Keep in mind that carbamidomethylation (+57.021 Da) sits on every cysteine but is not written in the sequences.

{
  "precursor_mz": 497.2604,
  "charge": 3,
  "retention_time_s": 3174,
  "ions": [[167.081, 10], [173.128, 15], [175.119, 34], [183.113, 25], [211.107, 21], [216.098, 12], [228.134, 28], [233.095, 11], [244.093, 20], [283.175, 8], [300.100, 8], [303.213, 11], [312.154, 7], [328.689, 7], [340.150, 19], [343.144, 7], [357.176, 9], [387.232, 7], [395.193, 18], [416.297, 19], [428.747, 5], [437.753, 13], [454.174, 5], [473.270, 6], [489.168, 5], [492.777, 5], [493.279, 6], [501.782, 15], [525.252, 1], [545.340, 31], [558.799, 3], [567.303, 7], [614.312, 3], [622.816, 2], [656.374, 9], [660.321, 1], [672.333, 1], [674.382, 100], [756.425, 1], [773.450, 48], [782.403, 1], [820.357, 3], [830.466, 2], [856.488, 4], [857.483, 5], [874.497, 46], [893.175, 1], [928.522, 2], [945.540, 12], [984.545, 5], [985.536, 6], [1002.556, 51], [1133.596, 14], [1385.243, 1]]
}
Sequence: LNEMGATVEELKR, 0.99
PTMs: none
Mass error: -0.8 ppm
Explained intensity: 80%
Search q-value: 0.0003
Observed mass: 1488.759 Da
Order not fixed by the main ion series: L1-N2
Marked peaks: y5 (674.382), y9 (1002.556), y6 (773.450), y7 (874.497), y1 (175.119), y4 (545.340), b2 (228.134), b2-17 (211.107), internal NE (244.093), y3 (416.297), b3-17 (340.150), y9^2 (501.782), y10 (1133.596), y7^2 (437.753), internal NE-28 (216.098), y8 (945.540), y2 (303.213), y5-18 (656.374), b3 (357.176), y6^2 (387.232), y5-18^2 (328.689), y10^2 (567.303), y9-17 (985.536), y9-18^2 13C (493.279), y8^2 (473.270), y7-18^2 (428.747), y9-18^2 (492.777), y9-18 (984.545), y7-18 (856.488), y11-18^2 (622.816), y6-17 (756.425)

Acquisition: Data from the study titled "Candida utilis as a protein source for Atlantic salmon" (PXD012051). This sample is of Salmo salar origin. Sample conditions: material: blood plasma. The digestion used trypsin. The instrument used was Q Exactive.